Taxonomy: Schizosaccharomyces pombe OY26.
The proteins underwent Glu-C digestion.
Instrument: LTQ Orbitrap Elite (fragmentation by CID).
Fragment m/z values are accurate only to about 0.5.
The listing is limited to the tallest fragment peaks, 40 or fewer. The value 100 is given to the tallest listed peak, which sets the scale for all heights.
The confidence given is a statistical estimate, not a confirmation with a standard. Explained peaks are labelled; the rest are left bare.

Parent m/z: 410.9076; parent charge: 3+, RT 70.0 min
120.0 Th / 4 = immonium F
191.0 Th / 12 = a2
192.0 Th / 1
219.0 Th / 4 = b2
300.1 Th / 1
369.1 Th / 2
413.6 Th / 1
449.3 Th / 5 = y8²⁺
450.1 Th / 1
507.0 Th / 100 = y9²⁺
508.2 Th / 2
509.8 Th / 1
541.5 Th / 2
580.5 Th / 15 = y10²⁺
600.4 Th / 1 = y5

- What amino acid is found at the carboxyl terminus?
  The residue is glutamate (E).

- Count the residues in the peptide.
  The peptide is 11 residues long.

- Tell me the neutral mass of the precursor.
  Subtract 1.00728 from the m/z and multiply the result by 3: 1229.701 Da.

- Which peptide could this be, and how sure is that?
  AFDALIVKKPE
Match probability: 99%
Close rivals: none close

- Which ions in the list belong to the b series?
  b2.

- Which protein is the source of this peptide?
  Cytochrome b-c1 complex subunit 7 (qcr7, O74533), residues 114 to 124.